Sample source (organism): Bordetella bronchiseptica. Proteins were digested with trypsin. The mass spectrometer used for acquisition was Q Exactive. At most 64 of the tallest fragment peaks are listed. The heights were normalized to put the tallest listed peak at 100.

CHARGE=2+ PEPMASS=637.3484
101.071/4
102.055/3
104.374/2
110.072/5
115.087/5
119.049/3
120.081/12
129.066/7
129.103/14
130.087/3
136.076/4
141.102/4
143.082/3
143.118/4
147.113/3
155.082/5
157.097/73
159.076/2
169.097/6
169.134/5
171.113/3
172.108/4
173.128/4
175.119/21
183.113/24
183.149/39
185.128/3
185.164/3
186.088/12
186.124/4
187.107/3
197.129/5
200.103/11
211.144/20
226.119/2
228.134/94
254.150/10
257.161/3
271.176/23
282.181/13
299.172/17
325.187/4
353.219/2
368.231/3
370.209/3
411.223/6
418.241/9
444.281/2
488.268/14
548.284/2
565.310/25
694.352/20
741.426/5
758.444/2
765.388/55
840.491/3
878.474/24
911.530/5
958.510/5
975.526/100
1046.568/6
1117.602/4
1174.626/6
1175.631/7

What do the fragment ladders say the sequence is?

The precursor at m/z 637.3484 with charge 2+ has a neutral mass of 1272.682 Da.

The y ladder begins at 19.018 (water plus a proton) and is read from the C-terminus:
y1 175.119: +156.101 = R
y 418.241: +243.122 = a gap, perhaps D + K, or R + S
y 565.310: +147.069 = F
y 694.352: +129.042 = E
y 765.388: +71.036 = A
y 878.474: +113.086 = L/I
y 975.526: +97.052 = P
y 1046.568: +71.042 = A
y 1117.602: +71.034 = A
y 1174.626: +57.024 = G
Between the last y ion and the whole peptide (MH+): 99.06 = V

The b ions, taken from the N-terminus, build up from a proton (1.007):
b 157.097: +156.090 = a gap, perhaps R, or G + V
b 228.134: +71.037 = A
b 299.172: +71.038 = A

Together the steps give VGAAPLAEF<243.122>R, with each open stretch written as its mass. Read L as L or I.

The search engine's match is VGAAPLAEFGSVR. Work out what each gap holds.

Gap 243.122 -> GSV (243.122)
Whole peptide: calculated 1272.683 Da, measured 1272.682.

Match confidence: very high
Peak annotations: {"175.119": "y1", "418.241": "y4", "565.310": "y5", "694.352": "y6", "765.388": "y7", "878.474": "y8", "975.526": "y9", "488.268": "y9 2+", "1046.568": "y10", "1117.602": "y11", "1174.626": "y12", "157.097": "b2", "228.134": "b3", "299.172": "b4", "257.161": "y2-NH3", "548.284": "y5-NH3", "129.103": "a2", "271.176": "a4", "101.071": "int(GA-CO)", "115.087": "int(AA-CO)", "129.066": "int(GA)", "141.102": "int(AP-CO)", "143.082": "int(AA)", "169.097": "int(AP)", "183.149": "int(PL-CO)", "185.128": "int(LA)", "187.107": "int(SV)", "200.103": "int(GAA)", "211.144": "int(PL)", "282.181": "int(APL)", "353.219": "int(AAPL)", "411.223": "int(PLAE)", "102.055": "Imm-E", "120.081": "Imm-F", "1175.631": "y12 13C"}